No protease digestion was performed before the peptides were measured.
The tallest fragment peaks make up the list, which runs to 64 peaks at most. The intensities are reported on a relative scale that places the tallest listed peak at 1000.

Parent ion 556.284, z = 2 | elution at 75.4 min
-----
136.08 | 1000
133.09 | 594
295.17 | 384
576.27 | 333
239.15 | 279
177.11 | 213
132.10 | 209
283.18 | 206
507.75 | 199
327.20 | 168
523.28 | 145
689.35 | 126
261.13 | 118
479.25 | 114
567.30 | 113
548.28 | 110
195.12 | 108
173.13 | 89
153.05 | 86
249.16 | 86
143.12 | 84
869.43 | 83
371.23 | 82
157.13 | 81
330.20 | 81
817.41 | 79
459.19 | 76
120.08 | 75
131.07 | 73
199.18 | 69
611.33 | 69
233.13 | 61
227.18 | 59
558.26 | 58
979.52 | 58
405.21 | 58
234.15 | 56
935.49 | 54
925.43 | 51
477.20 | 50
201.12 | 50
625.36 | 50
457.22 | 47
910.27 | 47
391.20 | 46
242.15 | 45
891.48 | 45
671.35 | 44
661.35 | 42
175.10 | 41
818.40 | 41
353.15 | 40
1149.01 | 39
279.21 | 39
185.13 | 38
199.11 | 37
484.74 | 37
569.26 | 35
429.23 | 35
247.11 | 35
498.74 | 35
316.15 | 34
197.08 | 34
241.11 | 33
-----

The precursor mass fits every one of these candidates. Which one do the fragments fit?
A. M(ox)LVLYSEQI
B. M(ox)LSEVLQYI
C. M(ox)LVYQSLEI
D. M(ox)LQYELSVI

Which one? B, M(ox)LSEVLQYI. b and y ions matched: 2 for A, 7 for B, 2 for C and 2 for D.

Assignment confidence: secure
Peak labels: 136.08 [Y immonium] | 295.17 [y2] | 576.27 [b5] | 132.10 [y1] | 689.35 [b6] | 261.13 [b2] | 548.28 [a5] | 817.41 [b7] | 459.19 [b4-H2O] | 233.13 [a2] | 558.26 [b5-H2O] | 405.21 [y3-H2O] | 477.20 [b4] | 625.36 [b6-CH4SO] | 671.35 [b6-H2O] | 429.23 [int. LSEV] | 316.15 [int. SEV]